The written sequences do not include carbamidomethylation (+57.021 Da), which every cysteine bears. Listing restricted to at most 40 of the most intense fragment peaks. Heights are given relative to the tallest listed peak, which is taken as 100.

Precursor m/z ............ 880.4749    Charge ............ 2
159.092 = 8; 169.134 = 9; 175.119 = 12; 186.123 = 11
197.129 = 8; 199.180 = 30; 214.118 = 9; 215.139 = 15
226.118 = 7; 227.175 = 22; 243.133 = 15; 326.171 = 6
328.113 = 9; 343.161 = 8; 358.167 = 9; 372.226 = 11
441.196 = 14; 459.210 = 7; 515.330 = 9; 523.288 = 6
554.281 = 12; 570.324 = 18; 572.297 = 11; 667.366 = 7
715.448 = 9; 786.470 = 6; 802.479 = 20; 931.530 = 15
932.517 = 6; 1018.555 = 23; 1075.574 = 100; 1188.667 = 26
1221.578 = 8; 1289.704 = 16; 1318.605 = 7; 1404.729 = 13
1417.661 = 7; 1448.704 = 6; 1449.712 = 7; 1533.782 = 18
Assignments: y1 +R (175.119) | y4 +NLI (515.330) | y6 +SI (715.448) | y7 +S (802.479) | y8 +E (931.530) | y9 +S (1018.555) | y10 +G (1075.574) | y11 +L (1188.667) | y12 +T (1289.704) | y13 +D (1404.729) | y14 +E (1533.782) | b2 +LL (227.175) | b5 +EDT (572.297) | b5-18 (554.281) | b6-18 (667.366) | a2 (199.180) | internal-TL-18 (197.129) | internal-TL (215.139) | internal-LE (243.133) | internal-LEDT (459.210)
Peptide matches:
- LLEDTLGSESSINLIR (99%)
Formula: C75H130N20O28
Calculated monoisotopic mass: 1758.9363 Da
Cleavages seen: 11 of 15
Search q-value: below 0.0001
Protein: CRISPR-associated helicase Cas3 (aq_371, O66694)
Location: 424-439
Protein's organism: Aquifex aeolicus
Neutral mass: 1758.935 Da

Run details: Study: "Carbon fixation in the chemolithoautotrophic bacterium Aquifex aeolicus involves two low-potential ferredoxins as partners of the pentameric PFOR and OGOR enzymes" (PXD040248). The sample is from Aquifex aeolicus. Experimental condition: strain: VF5; material: cells; medium: SME mineral medium with thiosulfate under H2/CO2; time: late exponential phase; extract: total protein extract (5% SDS), S-Trap digestion. Digestion of the proteins employed trypsin. Mass spectrometer: Q Exactive. Fragmentation method: HCD.